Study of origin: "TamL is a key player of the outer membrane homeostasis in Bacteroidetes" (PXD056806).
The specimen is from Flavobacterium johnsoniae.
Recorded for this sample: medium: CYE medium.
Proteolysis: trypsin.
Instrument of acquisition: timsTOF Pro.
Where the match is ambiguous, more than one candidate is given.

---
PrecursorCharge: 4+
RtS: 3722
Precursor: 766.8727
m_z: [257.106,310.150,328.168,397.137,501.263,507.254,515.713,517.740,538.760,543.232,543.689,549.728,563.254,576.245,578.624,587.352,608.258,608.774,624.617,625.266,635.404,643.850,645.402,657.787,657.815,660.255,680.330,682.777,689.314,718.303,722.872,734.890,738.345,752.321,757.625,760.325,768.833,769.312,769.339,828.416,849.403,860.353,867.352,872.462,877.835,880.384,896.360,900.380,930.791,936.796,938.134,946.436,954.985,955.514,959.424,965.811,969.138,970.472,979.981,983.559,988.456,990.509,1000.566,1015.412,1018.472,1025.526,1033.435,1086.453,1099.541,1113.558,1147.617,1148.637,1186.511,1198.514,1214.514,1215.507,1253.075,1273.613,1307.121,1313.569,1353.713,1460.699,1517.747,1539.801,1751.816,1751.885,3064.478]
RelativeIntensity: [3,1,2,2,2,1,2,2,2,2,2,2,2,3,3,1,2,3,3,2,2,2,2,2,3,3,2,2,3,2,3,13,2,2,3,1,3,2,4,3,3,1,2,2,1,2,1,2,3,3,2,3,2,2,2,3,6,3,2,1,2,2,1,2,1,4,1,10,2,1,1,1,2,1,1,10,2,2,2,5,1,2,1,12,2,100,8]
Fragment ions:
  1751.885 y16+
  734.890 y13++
  1539.801 y14+
  3064.478 precursor+
  1025.526 y20++
  1273.613 y24-H2O++
  1147.617 y10+
  1000.566 y9+
  310.150 HTA internal
  1353.713 y12-H2O+
Match: WAVSGDRQDAAGVPDAPSHFQHTAGLVFK - 60%
Precursor neutral mass: 3063.462 Da